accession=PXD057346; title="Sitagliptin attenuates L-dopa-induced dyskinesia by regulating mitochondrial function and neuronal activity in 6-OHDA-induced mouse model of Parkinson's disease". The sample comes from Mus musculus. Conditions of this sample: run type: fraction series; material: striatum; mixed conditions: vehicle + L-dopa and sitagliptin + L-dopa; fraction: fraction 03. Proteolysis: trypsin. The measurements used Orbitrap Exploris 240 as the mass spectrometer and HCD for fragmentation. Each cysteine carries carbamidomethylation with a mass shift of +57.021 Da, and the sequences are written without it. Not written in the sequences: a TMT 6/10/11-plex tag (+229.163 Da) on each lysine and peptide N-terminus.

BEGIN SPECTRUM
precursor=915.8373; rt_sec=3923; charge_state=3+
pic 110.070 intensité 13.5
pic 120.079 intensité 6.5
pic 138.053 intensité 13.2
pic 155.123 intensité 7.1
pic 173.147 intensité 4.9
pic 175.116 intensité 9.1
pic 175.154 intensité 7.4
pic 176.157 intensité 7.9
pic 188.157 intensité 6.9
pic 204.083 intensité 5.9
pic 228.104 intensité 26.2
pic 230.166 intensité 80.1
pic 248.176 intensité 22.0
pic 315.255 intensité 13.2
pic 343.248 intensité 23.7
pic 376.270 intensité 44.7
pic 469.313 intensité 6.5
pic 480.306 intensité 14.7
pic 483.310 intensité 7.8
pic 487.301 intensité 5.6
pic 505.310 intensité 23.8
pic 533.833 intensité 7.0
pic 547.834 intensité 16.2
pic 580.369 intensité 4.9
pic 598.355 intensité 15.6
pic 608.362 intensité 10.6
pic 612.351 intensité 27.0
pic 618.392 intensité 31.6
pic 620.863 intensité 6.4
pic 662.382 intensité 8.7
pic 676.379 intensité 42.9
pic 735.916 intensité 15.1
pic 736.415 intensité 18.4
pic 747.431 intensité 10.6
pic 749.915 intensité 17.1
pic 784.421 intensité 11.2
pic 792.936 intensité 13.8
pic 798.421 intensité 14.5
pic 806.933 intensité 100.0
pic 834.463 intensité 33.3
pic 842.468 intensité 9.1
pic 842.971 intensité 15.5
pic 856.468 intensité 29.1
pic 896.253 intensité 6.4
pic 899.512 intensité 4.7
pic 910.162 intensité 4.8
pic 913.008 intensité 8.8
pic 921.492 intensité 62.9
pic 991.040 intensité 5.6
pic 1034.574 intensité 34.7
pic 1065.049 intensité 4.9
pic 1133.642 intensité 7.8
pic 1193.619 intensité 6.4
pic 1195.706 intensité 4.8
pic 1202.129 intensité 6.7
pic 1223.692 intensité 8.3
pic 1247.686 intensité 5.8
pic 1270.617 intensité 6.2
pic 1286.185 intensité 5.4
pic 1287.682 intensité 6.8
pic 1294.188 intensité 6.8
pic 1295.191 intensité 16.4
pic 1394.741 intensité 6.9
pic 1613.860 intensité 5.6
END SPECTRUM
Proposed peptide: LHQKEEQFNVLSSELEK
Conf.: 99%
Modifications: only the fixed ones | Elemental formula: C114[13C]12H204N27[15N]3O37 | Calculated mass: 2744.5317 Da | Mass error: -15.2 ppm | Bond coverage: 16 of 16 | Protein's organism: Mus musculus | Residues whose order the peaks leave open: none
Fragment matches: immonium H (110.070) | immonium F (120.079) | cleaved tag (230.166) | a1 (315.255) | b1 (343.248) | y1 (376.270) | b2 (480.306) | b4++ (483.310) | y2-H2O (487.301) | y2 (505.310) | b5++ (547.834) | a3 (580.369) | b3 (608.362) | b6++ (612.351) | y3 (618.392) | b7++ (676.379) | y4 (747.431) | b8++ (749.915) | b9-NH3++ (798.421) | b9++ (806.933) | y5 (834.463) | b10++ (856.468) | prec-NH3+++ (910.162) | b11++ (913.008) | y6 (921.492) | b13-H2O++ (991.040) | y7 (1034.574) | y8 (1133.642) | y16-NH3++ (1193.619) | a6 (1195.706) | y16++ (1202.129) | b6 (1223.692) | y9 (1247.686) | y10 (1394.741)